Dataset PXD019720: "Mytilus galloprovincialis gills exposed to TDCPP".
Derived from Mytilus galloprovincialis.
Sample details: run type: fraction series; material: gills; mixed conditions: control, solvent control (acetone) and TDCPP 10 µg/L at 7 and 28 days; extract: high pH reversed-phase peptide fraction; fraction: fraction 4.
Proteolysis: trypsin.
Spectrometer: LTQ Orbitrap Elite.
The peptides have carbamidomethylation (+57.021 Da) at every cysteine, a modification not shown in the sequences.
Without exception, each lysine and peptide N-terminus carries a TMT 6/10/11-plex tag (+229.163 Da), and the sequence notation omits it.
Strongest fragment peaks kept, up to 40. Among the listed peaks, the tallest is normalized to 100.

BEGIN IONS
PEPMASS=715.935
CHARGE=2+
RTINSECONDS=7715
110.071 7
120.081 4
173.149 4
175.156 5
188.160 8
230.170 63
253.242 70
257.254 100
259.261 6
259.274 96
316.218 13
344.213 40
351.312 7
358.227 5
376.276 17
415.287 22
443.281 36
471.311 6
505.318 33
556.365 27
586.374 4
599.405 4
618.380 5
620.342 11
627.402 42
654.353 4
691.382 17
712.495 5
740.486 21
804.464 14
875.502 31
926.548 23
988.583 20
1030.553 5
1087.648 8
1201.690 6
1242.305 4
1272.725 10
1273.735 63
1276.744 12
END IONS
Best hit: NVLALADEK
Conf.: confident, 99%
Competing matches: n/a
PTMs: only the fixed ones; Chemical formula: C58[13C]8H113N13[15N]2O19; Share of listed intensity explained: 51%; Source protein: Histone H2A (MGAL_10B002524, A0A8B6DIA6); Location: 294-302; Protein's organism: Mytilus galloprovincialis; Order not fixed by the main ion series: none
Annotated peaks: 230.170 (intact tag), 316.218 (a1), 344.213 (b1), 376.276 (y1), 415.287 (a2), 443.281 (b2), 505.318 (y2), 556.365 (b3), 599.405 (a4), 620.342 (y3), 627.402 (b4), 691.382 (y4), 712.495 (a5), 740.486 (b5), 804.464 (y5), 875.502 (y6), 926.548 (b7), 988.583 (y7), 1087.648 (y8)